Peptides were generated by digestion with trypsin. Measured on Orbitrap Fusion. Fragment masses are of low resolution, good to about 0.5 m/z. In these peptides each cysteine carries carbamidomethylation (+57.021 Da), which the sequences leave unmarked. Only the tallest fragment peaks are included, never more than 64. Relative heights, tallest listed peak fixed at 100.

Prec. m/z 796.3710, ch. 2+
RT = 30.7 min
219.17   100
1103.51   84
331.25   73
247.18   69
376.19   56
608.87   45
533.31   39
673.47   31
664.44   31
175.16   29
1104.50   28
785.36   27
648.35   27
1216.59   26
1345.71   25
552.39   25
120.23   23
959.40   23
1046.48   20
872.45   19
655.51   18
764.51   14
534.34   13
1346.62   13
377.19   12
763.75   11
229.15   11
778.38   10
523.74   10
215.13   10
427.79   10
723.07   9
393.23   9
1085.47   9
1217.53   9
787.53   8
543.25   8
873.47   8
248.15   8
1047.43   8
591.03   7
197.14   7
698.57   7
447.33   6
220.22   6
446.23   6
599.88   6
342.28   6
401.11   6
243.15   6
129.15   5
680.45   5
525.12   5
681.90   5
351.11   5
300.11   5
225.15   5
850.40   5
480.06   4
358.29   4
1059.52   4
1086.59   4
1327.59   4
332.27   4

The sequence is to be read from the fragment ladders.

Neutral mass 1590.727 Da (precursor m/z 796.3710, 2+).

y-ion ladder, read starting at the C-terminus, from H2O plus a proton (19.018):
y1 175.16: +156.14 = R
y 331.25: +156.09 = perhaps R, or G + V (order unknown)
y 446.23: +114.98 = D
y 533.31: +87.08 = S
y 648.35: +115.04 = D
y 785.36: +137.01 = H
y 872.45: +87.09 = S
y 959.40: +86.95 = S
y 1046.48: +87.08 = S
y 1103.51: +57.03 = G
y 1216.59: +113.08 = L/I
y 1345.71: +129.12 = E
Subtract the last y ion from the whole peptide (MH+): 246.02 = perhaps D + M, or F + V, or M(+15.99) + V (order unknown)

b series, read from the N-terminus, beginning at a proton (1.007):
b2 247.18: +246.17 = perhaps D + M, or F + V, or M(+15.99) + V (order unknown)
b3 376.19: +129.01 = E
b 1059.52: +683.33 = an unassigned stretch

These steps get as far as (246.17 Da)ELGSSSHDSD(156.09 Da)R, leaving the gaps open. Mass does not tell L from I, so L stands for either.

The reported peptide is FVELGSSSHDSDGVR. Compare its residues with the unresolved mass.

FV weighs 246.137, for the gap of 246.17.
GV weighs 156.090, for the gap of 156.09.
Total: 1590.727 Da calculated, 1590.727 Da from the precursor.

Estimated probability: 99%
Peak annotations: a2+ (219.17), y11+ (1103.51), y3+ (331.25), b2+ (247.18), b3+ (376.19), y12++ (608.87), y5+ (533.31), y13++ (673.47), y13-H2O++ (664.44), y1+ (175.16), y11+ 13C (1104.50), y7+ (785.36), y6+ (648.35), y12+ (1216.59), y13+ (1345.71), y11++ (552.39), y9+ (959.40), y10+ (1046.48), y8+ (872.45), y5+ 13C (534.34), y13+ 13C (1346.62), b3+ 13C (377.19), b2-H2O+ (229.15), y10++ (523.74), y8-H2O++ (427.79), y14++ (723.07), y7++ (393.23), y11-H2O+ (1085.47), y12+ 13C (1217.53), precursor-H2O++ (787.53), y11-H2O++ (543.25), y8+ 13C (873.47), y10+ 13C (1047.43), y4+ (446.23), y12-H2O++ (599.88), b3-H2O+ (358.29), b10+ (1059.52), y11-H2O+ 13C (1086.59), y13-H2O+ (1327.59)